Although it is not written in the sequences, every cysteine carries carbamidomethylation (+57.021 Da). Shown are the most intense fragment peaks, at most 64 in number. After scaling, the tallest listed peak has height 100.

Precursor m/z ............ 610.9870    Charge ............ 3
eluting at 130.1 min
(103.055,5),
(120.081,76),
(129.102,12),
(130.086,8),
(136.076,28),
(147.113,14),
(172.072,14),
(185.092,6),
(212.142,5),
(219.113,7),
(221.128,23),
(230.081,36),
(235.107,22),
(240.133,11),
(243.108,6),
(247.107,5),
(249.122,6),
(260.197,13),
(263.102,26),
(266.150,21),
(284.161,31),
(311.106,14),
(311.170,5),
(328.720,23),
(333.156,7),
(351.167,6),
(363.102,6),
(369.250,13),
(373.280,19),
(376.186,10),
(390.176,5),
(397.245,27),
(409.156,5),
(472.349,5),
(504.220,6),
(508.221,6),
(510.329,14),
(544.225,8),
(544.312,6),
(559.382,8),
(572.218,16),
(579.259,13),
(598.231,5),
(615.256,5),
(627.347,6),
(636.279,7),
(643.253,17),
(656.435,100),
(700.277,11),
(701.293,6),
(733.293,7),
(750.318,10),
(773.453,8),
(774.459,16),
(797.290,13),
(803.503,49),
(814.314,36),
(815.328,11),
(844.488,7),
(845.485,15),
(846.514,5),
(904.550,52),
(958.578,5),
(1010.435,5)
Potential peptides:
1) YM[+15.9949]GGFAGNITFPSVILK (prob. 0.99)
PTMs: oxidation on M2
Molecular formula: C86H131N19O23S
Monoisotopic mass: 1829.9386 Da
Matched intensity: 75%
Protein's organism: Mus musculus
Marked peaks:
(103.055,5) = unknown,
(120.081,76) = imm F,
(129.102,12) = y1-H2O,
(130.086,8) = y1-NH3,
(136.076,28) = imm Y,
(147.113,14) = y1,
(172.072,14) = int. GN,
(185.092,6) = int. PS,
(212.142,5) = unknown,
(219.113,7) = int. FA,
(221.128,23) = int. TF-CO,
(230.081,36) = unknown,
(235.107,22) = unknown,
(240.133,11) = unknown,
(243.108,6) = int. AGN,
(247.107,5) = b2-CH4SO,
(249.122,6) = int. TF,
(260.197,13) = y2,
(263.102,26) = unknown,
(266.150,21) = int. PSV-H2O,
(284.161,31) = int. PSV,
(311.106,14) = b2,
(311.170,5) = unknown,
(328.720,23) = y6^2,
(333.156,7) = int. GGFA,
(351.167,6) = unknown,
(363.102,6) = unknown,
(369.250,13) = unknown,
(373.280,19) = y3,
(376.186,10) = unknown,
(390.176,5) = int. FAGN,
(397.245,27) = int. PSVI,
(409.156,5) = int. M[+15.9949]GGF,
(472.349,5) = y4,
(504.220,6) = unknown,
(508.221,6) = b5-CH4SO,
(510.329,14) = int. PSVIL,
(544.225,8) = a5,
(544.312,6) = unknown,
(559.382,8) = y5,
(572.218,16) = b5,
(579.259,13) = b6-CH4SO,
(598.231,5) = unknown,
(615.256,5) = a6,
(627.347,6) = unknown,
(636.279,7) = b7-CH4SO,
(643.253,17) = b6,
(656.435,100) = y6,
(700.277,11) = b7,
(701.293,6) = unknown,
(733.293,7) = unknown,
(750.318,10) = b8-CH4SO,
(773.453,8) = unknown,
(774.459,16) = unknown,
(797.290,13) = b8-NH3,
(803.503,49) = y7,
(814.314,36) = b8,
(815.328,11) = unknown,
(844.488,7) = unknown,
(845.485,15) = unknown,
(846.514,5) = unknown,
(904.550,52) = y8,
(958.578,5) = unknown,
(1010.435,5) = b10-H2O

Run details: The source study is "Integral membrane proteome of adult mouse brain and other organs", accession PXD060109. The sample was taken from Mus musculus. The sample: genotype: wild type; material: heart; extract: integral membrane fraction (carbonate-extracted); time: adult. Digestion of the proteins employed trypsin.